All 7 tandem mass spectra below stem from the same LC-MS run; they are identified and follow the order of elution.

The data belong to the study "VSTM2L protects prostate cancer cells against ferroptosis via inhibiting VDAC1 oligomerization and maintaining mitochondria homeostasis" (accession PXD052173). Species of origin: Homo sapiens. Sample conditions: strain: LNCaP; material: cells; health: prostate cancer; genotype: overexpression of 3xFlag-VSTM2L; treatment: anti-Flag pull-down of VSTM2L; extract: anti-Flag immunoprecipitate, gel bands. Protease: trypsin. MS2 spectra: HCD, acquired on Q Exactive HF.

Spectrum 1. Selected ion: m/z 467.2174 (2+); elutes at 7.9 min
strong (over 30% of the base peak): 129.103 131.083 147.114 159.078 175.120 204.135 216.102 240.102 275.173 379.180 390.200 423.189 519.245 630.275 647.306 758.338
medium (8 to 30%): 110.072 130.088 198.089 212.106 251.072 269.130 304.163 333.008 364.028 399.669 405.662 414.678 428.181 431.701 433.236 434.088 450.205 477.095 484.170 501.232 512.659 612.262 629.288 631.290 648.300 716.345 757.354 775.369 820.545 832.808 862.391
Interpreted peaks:
y5: 519.245
y6: 647.306
y3: 275.173
y7-NH3: 758.338
y6-NH3: 630.275
y2: 204.135
b2: 159.078
y7-H2O^2: 379.180
y4: 390.200
a2: 131.083
y1: 147.114
y1-H2O: 129.103
y8-NH3^2: 423.189
y5-H2O: 501.232
y7: 775.369
y7-H2O: 757.354
y8: 862.391
y6-H2O: 629.288
y1-NH3: 130.088
b3-H2O: 269.130
y8^2: 431.701
Sequence: ASQQEDAGK
Probability: 99%
Lower-ranked matches: none close
Elemental formula: C36H60N12O17
Bonds covered: 8 of 8
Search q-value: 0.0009
Order not shown by the fragments: none

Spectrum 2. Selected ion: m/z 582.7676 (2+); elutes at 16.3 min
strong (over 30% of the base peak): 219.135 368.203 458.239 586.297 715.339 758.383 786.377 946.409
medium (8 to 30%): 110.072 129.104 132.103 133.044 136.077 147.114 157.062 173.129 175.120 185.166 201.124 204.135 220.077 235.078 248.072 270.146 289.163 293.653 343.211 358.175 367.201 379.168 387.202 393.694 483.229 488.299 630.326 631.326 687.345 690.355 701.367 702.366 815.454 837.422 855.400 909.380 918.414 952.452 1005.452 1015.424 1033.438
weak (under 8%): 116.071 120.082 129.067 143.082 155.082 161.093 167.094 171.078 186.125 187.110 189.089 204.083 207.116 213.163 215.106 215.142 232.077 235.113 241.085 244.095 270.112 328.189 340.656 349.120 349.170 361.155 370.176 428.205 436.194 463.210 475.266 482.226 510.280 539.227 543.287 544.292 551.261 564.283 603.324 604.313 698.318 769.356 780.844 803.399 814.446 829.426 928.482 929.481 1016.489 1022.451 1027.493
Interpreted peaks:
b6: 715.339
b7: 786.377
y2: 219.135
b8: 946.409
b5: 586.297
b4: 458.239
a7: 758.383
a8: 918.414
Imm-C(cam): 133.044
y1: 132.103
b6^2: 358.175
y3: 379.168
b9: 1033.438
a6: 687.345
int C(cam)S: 248.072
y2-H2O: 201.124
b3: 343.211
b9-H2O: 1015.424
b7^2: 393.694
a9: 1005.452
int C(cam)S-CO: 220.077
b5^2: 293.653
int AC(cam): 232.077
b6-NH3: 698.318
y3-H2O: 361.155
int VD: 215.106
b7-NH3: 769.356
int SV: 187.110
b6-H2O^2: 349.170
int AC(cam)-CO: 204.083
int DQ: 244.095
Sequence: RSVDQEAC(cam)SL
Probability: 99%
Lower-ranked matches: none close
Elemental formula: C45H77N15O19S
Bonds covered: 7 of 9
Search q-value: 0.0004
Order not shown by the fragments: R1-V3
Probable co-eluting peptide: M(ox)SNLASGVPDR [z=2] - y1 175.120, b2 235.078, b3 349.120, y3 387.202, y6 630.326, y7 701.367, y8 814.446

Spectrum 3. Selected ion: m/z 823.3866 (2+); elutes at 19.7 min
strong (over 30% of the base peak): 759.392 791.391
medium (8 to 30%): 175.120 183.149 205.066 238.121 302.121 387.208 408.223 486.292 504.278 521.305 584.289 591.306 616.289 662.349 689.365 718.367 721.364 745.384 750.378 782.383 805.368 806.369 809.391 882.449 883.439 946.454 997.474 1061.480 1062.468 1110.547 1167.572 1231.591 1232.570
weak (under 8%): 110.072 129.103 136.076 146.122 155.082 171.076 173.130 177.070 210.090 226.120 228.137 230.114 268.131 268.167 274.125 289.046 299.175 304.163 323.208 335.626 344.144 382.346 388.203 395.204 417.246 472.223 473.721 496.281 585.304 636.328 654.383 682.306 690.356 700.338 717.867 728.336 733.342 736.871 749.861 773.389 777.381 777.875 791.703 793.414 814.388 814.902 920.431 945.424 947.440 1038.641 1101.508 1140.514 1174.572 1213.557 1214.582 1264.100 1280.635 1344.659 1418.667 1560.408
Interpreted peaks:
y7-H2O: 791.391
y7-CH4SO: 745.384
y1: 175.120
y8-CH4SO: 882.449
y9-CH4SO: 997.474
y13-CH4SO^2: 689.365
y11: 1231.591
y13^2: 721.364
y9: 1061.480
y8: 946.454
y6: 662.349
b3: 302.121
y7: 809.391
y5: 591.306
y11^2: 616.289
b2: 205.066
b5-CH4SO: 408.223
y4: 504.278
b3-CH4SO: 238.121
precursor-H2O^2: 814.388
y14^2: 749.861
Imm-H: 110.072
b5: 472.223
int PLGLD: 496.281
b6: 585.304
y2: 304.163
b7: 700.338
y10: 1174.572
int GPL: 268.167
y12: 1344.659
b9-CH4SO: 920.431
y11-H2O: 1213.557
y8^2: 473.721
y3: 417.246
a3: 274.125
a2: 177.070
Sequence: M(ox)GPLGLDHM(ox)ASSIER
Probability: 99%
Lower-ranked matches: none close
Elemental formula: C67H112N20O24S2
Bonds covered: 14 of 14
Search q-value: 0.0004
Order not shown by the fragments: none

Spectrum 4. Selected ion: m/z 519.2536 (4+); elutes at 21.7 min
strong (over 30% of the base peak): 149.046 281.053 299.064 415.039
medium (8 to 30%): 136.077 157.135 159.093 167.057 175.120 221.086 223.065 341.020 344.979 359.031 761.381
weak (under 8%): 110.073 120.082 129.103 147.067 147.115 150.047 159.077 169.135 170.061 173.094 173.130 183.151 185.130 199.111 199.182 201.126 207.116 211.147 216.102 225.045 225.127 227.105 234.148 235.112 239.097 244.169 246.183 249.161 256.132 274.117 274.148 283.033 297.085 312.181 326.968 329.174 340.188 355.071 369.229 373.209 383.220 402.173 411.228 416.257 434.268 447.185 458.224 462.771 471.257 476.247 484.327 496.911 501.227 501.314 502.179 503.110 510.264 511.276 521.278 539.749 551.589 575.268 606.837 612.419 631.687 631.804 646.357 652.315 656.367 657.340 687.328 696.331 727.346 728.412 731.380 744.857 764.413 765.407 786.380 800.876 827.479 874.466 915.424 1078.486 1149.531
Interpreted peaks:
a2: 157.135
Imm-W: 159.093
Imm-Y: 136.077
y1: 175.120
y10^2: 631.804
y9^2: 575.268
y12^2: 744.857
Imm-H: 110.073
y3: 383.220
y8^2: 539.749
y5: 657.340
b2: 185.130
y6: 786.380
y7: 915.424
y2: 312.181
y9: 1149.531
y5^2: 329.174
y11-H2O^2: 687.328
y11^2: 696.331
y8: 1078.486
y7^2: 458.224
y12^3: 496.911
Sequence: AIWSQPELAYEEHHAHR
Probability: 99%
Lower-ranked matches: none close
Elemental formula: C93H132N28O27
Bonds covered: 12 of 16
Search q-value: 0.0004
Order not shown by the fragments: A1-I2, W3-Q5
Probable co-eluting peptide: YLDGLTAER [z=2] - y4 476.247, y6 646.357, y7 761.381, y8 874.466

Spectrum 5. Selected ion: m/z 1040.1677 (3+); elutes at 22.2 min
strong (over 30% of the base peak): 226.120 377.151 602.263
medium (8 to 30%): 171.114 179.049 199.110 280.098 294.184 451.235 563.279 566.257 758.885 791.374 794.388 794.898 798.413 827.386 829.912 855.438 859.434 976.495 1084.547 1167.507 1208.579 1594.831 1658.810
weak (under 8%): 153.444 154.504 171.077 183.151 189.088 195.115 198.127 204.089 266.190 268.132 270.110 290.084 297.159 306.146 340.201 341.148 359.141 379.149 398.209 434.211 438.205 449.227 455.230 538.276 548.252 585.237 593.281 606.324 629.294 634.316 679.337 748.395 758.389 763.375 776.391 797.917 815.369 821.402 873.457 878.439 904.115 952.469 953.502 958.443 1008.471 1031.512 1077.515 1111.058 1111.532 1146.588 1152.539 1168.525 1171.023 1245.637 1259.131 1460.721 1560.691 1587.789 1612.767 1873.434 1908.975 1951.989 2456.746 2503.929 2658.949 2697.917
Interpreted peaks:
y3: 377.151
y5: 602.263
int PQ: 226.120
b17^2: 829.912
b20^2: 976.495
int PGDAPQ: 566.257
b17: 1658.810
y1: 179.049
y11: 1167.507
y2: 280.098
int PPV: 294.184
b2: 199.110
y7: 827.386
int PQPQ: 451.235
b16^2: 794.388
a2: 171.114
b15^2: 758.885
b24^2: 1146.588
y5-NH3: 585.237
int PGDA: 341.148
b26^2: 1259.131
b23^2: 1111.058
b20: 1951.989
y3-H2O: 359.141
b8-H2O: 758.389
b17-NH3^2: 821.402
y29^2: 1460.721
b16: 1587.789
b18^2: 878.439
b11: 1152.539
int PAQ: 297.159
int PQ-CO: 198.127
b4: 398.209
b8: 776.391
int PP: 195.115
int PGD: 270.110
Sequence: TPAQLAGHM(ox)QTHLGGAAPPVPGDAPQPQPTC(cam)
Probability: 90%
Lower-ranked matches: none close
Elemental formula: C133H208N40O43S2
Bonds covered: 15 of 30
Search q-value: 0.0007
Order not shown by the fragments: T1-P2, A3-Q4, L5-H8, M9-T11, H12-G15, P19-V20, P21-D23, P25-Q26, P27-Q28

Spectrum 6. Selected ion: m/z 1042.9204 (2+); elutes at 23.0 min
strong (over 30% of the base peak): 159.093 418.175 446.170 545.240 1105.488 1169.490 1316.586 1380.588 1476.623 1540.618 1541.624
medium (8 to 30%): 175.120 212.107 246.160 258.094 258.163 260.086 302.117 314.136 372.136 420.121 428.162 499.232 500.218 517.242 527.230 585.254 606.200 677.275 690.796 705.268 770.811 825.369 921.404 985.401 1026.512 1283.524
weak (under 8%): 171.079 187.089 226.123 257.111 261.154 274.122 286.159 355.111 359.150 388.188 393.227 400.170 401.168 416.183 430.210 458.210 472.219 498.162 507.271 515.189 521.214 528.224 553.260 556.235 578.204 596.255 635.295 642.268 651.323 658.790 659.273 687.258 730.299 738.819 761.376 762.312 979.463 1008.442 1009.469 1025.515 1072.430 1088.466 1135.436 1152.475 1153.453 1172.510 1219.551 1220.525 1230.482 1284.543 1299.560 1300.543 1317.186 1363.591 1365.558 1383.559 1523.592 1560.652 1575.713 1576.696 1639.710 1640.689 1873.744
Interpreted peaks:
y12-CH4SO: 1316.586
y12: 1380.588
Imm-W: 159.093
y10: 1169.490
b4: 446.170
y10-CH4SO: 1105.488
y13-CH4SO: 1476.623
b5: 545.240
a4: 418.175
y13 isotope: 1541.624
y13: 1540.618
int C(cam)PN: 372.136
a5: 517.242
b3: 260.086
y10^2: 585.254
b6: 705.268
y7: 825.369
y12^2: 690.796
y1: 175.120
y11: 1283.524
y13^2: 770.811
int DW: 302.117
int WV-CO: 258.163
y8: 985.401
a6: 677.275
y2: 246.160
int C(cam)P: 258.094
b5-H2O: 527.230
b4-H2O: 428.162
y8-CH4SO: 921.404
y9: 1072.430
y10-NH3: 1152.475
y4: 507.271
y7-CH4SO: 761.376
int WV: 286.159
y3: 393.227
y13-CH4SO^2: 738.819
y14: 1639.710
y13-NH3: 1523.592
b6-H2O: 687.258
y9-CH4SO: 1008.442
int DW-CO: 274.122
y13-NH3^2: 762.312
y11^2: 642.268
Sequence: SGDWVC(cam)PNPSC(cam)GNM(ox)NFAR
Probability: 99%
Lower-ranked matches: none close
Elemental formula: C85H125N27O29S3
Bonds covered: 13 of 17
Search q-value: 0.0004
Order not shown by the fragments: S1-D3, G12-M14

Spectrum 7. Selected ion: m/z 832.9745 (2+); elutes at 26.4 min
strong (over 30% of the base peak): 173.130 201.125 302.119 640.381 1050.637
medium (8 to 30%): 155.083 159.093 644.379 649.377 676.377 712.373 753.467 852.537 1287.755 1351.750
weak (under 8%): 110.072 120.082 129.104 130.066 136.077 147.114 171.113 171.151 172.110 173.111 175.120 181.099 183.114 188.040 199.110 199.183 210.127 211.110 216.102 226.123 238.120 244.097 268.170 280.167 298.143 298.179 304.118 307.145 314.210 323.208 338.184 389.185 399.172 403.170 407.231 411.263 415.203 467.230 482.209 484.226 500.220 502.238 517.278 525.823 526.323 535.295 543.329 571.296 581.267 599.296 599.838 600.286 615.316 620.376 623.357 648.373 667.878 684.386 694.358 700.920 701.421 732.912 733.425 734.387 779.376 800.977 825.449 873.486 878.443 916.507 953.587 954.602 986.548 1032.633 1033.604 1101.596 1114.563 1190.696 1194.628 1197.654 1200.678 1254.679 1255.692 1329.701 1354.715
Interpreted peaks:
y10: 1050.637
y6: 640.381
int PGM(ox): 302.119
b2: 201.125
a2: 173.130
y7: 753.467
y13-CH4SO: 1287.755
y13^2: 676.377
int PG: 155.083
y13: 1351.750
y13-CH4SO^2: 644.379
b7: 712.373
y8: 852.537
y6-NH3: 623.357
b7-CH4SO: 648.373
y9: 953.587
y1: 175.120
int IPGM(ox): 415.203
b2-H2O: 183.114
y12-CH4SO: 1190.696
y5: 543.329
b3: 314.210
b4: 411.263
y10^2 isotope: 526.323
precursor-CH4SO^2: 800.977
y10^2: 525.823
int PT: 199.110
int PTV: 298.179
int PGM(ox)PT: 500.220
b7-H2O: 694.358
int IPG: 268.170
int PTV-H2O: 280.167
b6: 615.316
int GM(ox)PT: 403.170
int PT-H2O: 181.099
int PGM(ox)P: 399.172
y10-H2O: 1032.633
y10-NH3: 1033.604
int GL: 171.113
Sequence: TVIPGM(ox)PTVIPPGLTR
Probability: 99%
Lower-ranked matches: none close
Elemental formula: C75H129N19O21S
Bonds covered: 10 of 15
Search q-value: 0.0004
Order not shown by the fragments: T1-V2, G5-M6, P12-T15